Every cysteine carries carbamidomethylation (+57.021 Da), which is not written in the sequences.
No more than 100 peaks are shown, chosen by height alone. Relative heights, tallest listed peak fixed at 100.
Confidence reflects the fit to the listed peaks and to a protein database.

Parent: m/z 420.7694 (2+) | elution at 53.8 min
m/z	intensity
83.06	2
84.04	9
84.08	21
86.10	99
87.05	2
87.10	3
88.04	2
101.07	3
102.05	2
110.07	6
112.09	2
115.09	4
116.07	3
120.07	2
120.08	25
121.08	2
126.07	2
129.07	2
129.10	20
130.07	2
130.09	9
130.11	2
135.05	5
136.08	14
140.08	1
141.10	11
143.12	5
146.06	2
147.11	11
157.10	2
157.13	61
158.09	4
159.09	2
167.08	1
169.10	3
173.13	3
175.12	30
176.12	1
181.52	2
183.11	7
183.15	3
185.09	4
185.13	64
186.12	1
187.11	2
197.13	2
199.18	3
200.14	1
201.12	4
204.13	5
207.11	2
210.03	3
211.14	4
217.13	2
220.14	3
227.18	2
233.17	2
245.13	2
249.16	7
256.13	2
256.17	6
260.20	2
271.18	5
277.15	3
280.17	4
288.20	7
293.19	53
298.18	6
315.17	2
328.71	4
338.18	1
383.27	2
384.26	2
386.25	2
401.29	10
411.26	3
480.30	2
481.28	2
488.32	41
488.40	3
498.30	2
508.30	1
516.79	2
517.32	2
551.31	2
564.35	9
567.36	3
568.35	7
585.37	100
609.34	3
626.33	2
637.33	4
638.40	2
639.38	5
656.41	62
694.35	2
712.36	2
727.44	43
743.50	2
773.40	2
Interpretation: LAAPSLLR, almost certain, 99%
Modifications: none | Elemental formula: C38H69N11O10 | Theoretical neutral mass: 839.5229 Da | Precursor error: +1.6 ppm | Matched intensity: 73% | Species: Pisum sativum | Precursor neutral mass: 839.524 Da | Order not shown by the fragments: none
Interpreted peaks: [(86.10, "imm L/I"), (87.10, "imm L/I isotope"), (112.09, "imm R-NH3"), (141.10, "int AP-CO"), (157.10, "int PS-CO"), (157.13, "a2"), (158.09, "y1-NH3"), (167.08, "int PS-H2O"), (169.10, "int AP"), (173.13, "int SL-CO"), (175.12, "y1"), (176.12, "y1 isotope"), (183.11, "int SL-H2O"), (185.09, "int PS"), (185.13, "b2"), (199.18, "int LL-CO"), (201.12, "int SL"), (227.18, "int LL"), (256.13, "int APS"), (256.17, "b3"), (271.18, "y2-NH3"), (280.17, "int PSL-H2O"), (288.20, "y2"), (293.19, "y5 2+"), (298.18, "int PSL"), (328.71, "y6 2+"), (384.26, "y3-NH3"), (401.29, "y3"), (411.26, "int PSLL"), (488.32, "y4"), (567.36, "y5-H2O"), (568.35, "y5-NH3"), (585.37, "y5"), (638.40, "y6-H2O"), (639.38, "y6-NH3"), (656.41, "y6"), (727.44, "y7")]

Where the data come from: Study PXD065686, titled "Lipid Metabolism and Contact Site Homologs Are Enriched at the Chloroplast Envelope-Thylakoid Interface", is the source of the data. This sample is of Lathyrus oleraceus origin. Conditions of this sample: material: chloroplast membrane fraction; extract: sucrose gradient membrane fraction, in-gel tryptic digest. Proteolytic enzyme: trypsin. MS/MS acquired on Orbitrap Eclipse.